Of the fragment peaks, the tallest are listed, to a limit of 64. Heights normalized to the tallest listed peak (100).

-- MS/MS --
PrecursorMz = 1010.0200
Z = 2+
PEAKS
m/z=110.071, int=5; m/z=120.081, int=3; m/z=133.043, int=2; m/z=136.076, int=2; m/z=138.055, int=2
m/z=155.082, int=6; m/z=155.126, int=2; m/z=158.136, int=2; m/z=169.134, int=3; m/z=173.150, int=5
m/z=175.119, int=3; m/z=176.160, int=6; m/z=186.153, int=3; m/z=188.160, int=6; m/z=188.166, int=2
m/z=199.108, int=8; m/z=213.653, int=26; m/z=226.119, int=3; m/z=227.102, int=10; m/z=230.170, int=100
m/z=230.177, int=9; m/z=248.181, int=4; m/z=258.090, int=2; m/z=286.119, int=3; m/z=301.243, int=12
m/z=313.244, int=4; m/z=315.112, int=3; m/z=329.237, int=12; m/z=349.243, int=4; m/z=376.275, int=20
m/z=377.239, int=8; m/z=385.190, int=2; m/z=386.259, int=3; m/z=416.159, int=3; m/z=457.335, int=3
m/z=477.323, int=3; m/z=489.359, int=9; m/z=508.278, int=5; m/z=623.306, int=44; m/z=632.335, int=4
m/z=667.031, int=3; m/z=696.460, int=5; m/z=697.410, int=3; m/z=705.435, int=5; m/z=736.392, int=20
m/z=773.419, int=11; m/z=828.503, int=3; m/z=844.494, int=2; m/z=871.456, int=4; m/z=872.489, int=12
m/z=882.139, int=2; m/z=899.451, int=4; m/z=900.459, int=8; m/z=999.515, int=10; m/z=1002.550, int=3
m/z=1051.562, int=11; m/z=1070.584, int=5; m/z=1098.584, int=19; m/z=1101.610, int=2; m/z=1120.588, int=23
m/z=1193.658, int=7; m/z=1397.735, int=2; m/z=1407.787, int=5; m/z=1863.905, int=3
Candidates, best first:
1. (tmt)-FMDLYPC(cam)SASELK(tmt): 0.99
Formula: C85[13C]8H145N17[15N]2O26S2 | Calculated mass: 2018.0259 Da | Precursor mass error: -0.2 ppm | Cleavages seen: 8 of 12 | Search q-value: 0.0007 | Protein match: Cleavage stimulation factor subunit 3 (CSTF3, Q12996) | Location: 530-542 | Species: Homo sapiens | Neutral mass: 2018.025 Da | Stretches of unproven order: P6-A9, S10-E11
Explained peaks:
* 230.170 = whole tag
* 623.306 = b3
* 1120.588 = y8
* 376.275 = y1
* 736.392 = b4
* 489.359 = y2
* 377.239 = b1
* 705.435 = y4
* 508.278 = b2
* 899.451 = b5
* 871.456 = a5
* 349.243 = a1
* 120.081 = immonium F
* 416.159 = int. PC(cam)SA
* 133.043 = immonium C(cam)
* 136.076 = immonium Y

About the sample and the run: The sample is from Homo sapiens. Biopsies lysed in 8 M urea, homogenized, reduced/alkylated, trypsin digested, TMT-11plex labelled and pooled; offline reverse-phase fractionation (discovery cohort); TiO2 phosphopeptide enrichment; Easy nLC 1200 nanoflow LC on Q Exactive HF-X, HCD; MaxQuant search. Sample conditions: material: esophageal biopsy; multiplexed: Barrett's esophagus, paired adjacent normal and non-Barrett's control biopsies. Proteins were cut into peptides with trypsin. The instrument was Q Exactive HF-X. Multiply charged fragments may be listed at their singly charged m/z, since the data were charge-deconvoluted.